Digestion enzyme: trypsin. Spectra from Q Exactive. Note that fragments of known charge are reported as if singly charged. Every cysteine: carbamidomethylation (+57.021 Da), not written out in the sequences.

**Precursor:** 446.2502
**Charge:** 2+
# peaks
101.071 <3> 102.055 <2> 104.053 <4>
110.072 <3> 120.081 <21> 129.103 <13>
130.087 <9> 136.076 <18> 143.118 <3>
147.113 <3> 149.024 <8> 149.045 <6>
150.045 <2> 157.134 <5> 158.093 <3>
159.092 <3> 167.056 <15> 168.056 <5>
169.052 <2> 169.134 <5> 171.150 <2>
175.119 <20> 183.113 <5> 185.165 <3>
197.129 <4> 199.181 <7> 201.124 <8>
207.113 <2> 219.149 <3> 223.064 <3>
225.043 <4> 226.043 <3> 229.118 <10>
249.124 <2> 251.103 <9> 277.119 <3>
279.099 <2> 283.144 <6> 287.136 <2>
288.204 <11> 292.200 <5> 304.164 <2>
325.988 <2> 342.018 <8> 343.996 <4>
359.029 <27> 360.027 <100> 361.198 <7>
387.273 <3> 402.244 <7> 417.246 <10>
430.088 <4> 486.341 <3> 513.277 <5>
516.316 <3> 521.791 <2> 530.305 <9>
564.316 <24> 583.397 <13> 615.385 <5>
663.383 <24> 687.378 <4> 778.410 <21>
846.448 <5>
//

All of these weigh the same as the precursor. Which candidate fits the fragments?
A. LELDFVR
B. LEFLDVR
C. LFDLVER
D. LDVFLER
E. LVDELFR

The answer is D.

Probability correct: 99%
Explained peaks:
- 102.055: imm(E)
- 120.081: imm(F)
- 158.093: y_1-NH3
- 175.119: y_1
- 201.124: a_2
- 229.118: b_2
- 287.136: y_2-NH3
- 304.164: y_2
- 417.246: y_3
- 564.316: y_4
- 663.383: y_5
- 778.410: y_6